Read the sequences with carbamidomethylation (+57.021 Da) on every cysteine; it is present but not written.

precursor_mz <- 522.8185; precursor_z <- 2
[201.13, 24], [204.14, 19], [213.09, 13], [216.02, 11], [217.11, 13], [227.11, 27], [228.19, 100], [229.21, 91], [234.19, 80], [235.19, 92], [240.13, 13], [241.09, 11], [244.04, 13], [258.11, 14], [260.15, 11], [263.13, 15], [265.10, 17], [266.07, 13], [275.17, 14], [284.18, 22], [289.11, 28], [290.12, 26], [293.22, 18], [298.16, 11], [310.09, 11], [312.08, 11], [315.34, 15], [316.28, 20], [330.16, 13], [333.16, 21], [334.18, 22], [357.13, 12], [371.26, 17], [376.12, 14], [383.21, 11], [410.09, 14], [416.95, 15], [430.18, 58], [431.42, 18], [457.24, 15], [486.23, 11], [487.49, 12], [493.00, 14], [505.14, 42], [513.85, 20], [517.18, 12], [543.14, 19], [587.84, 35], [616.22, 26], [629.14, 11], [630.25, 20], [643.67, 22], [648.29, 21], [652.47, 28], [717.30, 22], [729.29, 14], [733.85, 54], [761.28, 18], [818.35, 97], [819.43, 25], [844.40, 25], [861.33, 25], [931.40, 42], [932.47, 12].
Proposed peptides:
- LITSSLPSVK - near certain, 99%
Mods: none | Error: -0.2 ppm | Matched intensity: 23% | Bonds covered: 7 of 9 | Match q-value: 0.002 | Taxon: Bacillus subtilis | Stretches of unproven order: S8-K10
Assigned peaks:
227.11  b2
310.09  b3-H2O
333.16  y3
430.18  y4
513.85  precursor-H2O²⁺
543.14  y5
630.25  y6
717.30  y7
818.35  y8
819.43  y8 M+1
931.40  y9
932.47  y9 M+1

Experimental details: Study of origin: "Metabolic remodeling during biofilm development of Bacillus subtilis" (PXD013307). Taxon: Bacillus subtilis subsp. subtilis NCIB 3610 = ATCC 6051 = DSM 10. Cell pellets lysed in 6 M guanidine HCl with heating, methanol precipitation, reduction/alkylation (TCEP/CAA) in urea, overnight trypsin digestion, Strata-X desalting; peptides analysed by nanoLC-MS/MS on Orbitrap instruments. Sample conditions: strain: NCIB 3610; material: pellicle biofilm cells; time: 32 h. Enzymatic digestion was performed using trypsin. Ions fragmented via HCD. The fragment scans are low resolution (about ±0.5 m/z).